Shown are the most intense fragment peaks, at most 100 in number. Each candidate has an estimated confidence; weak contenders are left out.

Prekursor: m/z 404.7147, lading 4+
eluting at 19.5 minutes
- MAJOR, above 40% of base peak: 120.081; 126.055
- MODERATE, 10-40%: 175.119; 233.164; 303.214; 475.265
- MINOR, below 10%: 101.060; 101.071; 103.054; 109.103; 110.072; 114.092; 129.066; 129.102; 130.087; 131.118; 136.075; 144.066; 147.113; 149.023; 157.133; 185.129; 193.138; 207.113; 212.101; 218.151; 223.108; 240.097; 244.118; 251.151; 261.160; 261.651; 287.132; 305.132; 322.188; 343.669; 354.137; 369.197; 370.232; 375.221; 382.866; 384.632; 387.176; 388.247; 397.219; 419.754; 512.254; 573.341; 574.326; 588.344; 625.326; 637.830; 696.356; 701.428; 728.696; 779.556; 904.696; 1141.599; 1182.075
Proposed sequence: FLQQNM[Oxidation]HLLGDKR
Probability: 0.99
Monoisotopic mass: 1614.8300 Da; Explained intensity: 46%; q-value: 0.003
Peak identities:
| m/z | ion |
|---|---|
| 101.071 | imm(Q) |
| 110.072 | imm(H) |
| 120.081 | imm(F) |
| 175.119 | y1 |
| 233.164 | a2 |
| 251.151 | int(HL) |
| 261.160 | b2 |
| 303.214 | y2 |
| 419.754 | y7^2 |
| 475.265 | y4 |
| 588.344 | y5 |
| 701.428 | y6 |
| 1141.599 | b9 |

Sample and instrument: Sampled organism(s): Acanthamoeba castellanii str. Neff. Recorded for this sample: strain: Neff; material: purified mature cyst walls. The proteins underwent trypsin digestion.